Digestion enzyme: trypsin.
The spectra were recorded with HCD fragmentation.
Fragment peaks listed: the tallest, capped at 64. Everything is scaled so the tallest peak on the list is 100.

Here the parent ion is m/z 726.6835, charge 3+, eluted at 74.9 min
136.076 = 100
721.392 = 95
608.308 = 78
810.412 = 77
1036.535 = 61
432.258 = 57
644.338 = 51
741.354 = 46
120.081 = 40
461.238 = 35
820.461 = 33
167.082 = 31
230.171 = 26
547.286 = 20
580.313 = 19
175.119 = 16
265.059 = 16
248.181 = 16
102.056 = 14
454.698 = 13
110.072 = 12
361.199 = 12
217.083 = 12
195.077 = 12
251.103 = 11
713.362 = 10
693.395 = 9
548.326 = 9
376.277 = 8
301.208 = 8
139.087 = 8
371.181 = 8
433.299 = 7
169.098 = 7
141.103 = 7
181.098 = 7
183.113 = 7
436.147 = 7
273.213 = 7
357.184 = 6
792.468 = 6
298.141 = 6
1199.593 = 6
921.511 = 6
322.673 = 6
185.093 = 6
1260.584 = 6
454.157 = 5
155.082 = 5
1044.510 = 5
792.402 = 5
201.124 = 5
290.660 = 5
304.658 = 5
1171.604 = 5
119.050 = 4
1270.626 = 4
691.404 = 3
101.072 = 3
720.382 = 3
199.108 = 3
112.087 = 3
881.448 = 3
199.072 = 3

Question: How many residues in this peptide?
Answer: Peptide length = 17 residues.

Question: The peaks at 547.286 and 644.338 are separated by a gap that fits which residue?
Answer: Peak-to-peak difference 97.052; matches proline (P), residue mass 97.053.

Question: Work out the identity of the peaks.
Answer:
112.09 → immonium R-NH3
120.08 → immonium F
136.08 → immonium Y
141.10 → internal-AP-CO
169.10 → internal-AP
175.12 → y1+
183.11 → internal-VT-H2O
199.07 → internal-TD-H2O
201.12 → internal-VT
217.08 → internal-TD
230.17 → tag ion
265.06 → internal-PS[+79.9663]
273.21 → a1+
301.21 → b1+
322.67 → y6++
357.18 → y7-H3PO4++
432.26 → y4+
454.70 → y8++
461.24 → b2+
547.29 → y5+
580.31 → a3+
608.31 → b3+
644.34 → y6+
693.40 → a4+
713.36 → y7-H3PO4+
721.39 → b4+
792.47 → a5+
810.41 → y8-H3PO4+
820.46 → b5+
881.45 → y9-H3PO4+
921.51 → b6+
1036.54 → b7+
1044.51 → y10-H3PO4+
1171.60 → a8+
1199.59 → b8+
1260.58 → y12-H3PO4+
1270.63 → b9+

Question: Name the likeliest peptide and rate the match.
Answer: [+229.1629]-AC[+57.0215]FLVTDYAPS[+79.9663]PDGSIR (99%)

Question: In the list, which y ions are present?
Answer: y1, y4, y5, y6 and y8.

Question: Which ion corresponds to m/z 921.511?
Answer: Peak m/z 921.511 -> b6+: the first 6 residues (ACFLVT), charge 1+.

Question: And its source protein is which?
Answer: Voltage-gated potassium channel KCNC3 (Kcnc3, Q63959), residues 707 to 723.

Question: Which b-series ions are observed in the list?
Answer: b1, b2, b3, b4, b5, b6, b7, b8 and b9.